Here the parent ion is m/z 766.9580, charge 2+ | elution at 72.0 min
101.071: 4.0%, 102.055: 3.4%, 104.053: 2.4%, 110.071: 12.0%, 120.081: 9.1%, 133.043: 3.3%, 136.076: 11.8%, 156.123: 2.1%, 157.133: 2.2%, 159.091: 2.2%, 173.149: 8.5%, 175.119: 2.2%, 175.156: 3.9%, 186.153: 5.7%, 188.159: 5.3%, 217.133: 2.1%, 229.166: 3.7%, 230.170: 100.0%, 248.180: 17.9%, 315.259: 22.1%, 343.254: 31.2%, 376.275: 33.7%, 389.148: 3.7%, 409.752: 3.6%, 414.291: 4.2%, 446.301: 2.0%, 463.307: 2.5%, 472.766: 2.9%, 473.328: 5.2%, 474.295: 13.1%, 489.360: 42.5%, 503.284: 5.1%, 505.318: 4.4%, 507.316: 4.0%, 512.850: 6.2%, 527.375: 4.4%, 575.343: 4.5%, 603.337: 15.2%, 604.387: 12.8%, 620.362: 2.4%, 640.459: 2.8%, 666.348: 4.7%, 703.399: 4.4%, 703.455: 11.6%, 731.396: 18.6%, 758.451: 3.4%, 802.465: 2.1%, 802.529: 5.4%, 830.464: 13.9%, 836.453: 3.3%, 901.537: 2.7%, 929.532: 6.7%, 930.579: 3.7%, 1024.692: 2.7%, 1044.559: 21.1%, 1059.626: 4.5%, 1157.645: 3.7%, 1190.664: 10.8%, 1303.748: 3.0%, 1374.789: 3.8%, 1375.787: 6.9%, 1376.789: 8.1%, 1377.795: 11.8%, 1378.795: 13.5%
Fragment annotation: 101.071 immonium Q | 102.055 immonium E | 104.053 immonium M | 230.170 whole tag | 315.259 a1 | 343.254 b1 | 376.275 y1 | 389.148 int. MEQ | 446.301 a2 | 474.295 b2 | 489.360 y2 | 575.343 a3 | 603.337 b3 | 604.387 y3 | 703.399 a4 | 703.455 y4 | 731.396 b4 | 758.451 precursor-NH3(2+) | 802.465 a5 | 802.529 y5 | 830.464 b5 | 901.537 a6 | 929.532 b6 | 930.579 y6 | 1044.559 b7 | 1059.626 y7 | 1157.645 b8 | 1190.664 y8
Peptide call: [TMT6plex]-IMEQVVDLK[TMT6plex], 99%
Mods: a TMT 6/10/11-plex tag on the N-terminus and a TMT 6/10/11-plex tag on K9
Chemical formula: C63[13C]8H123N13[15N]2O19S
Share of listed intensity explained: 67%
Bonds covered: 8 of 8
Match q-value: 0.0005
Neutral mass: 1531.901 Da
Specificity: one end was not made by the enzyme

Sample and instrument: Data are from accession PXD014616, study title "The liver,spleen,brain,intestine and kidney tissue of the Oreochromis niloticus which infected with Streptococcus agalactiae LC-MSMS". The sample comes from Oreochromis niloticus niloticus. Sample details: fraction: 10. The digestion used trypsin. Spectra were acquired by HCD fragmentation; the instrument was Q Exactive.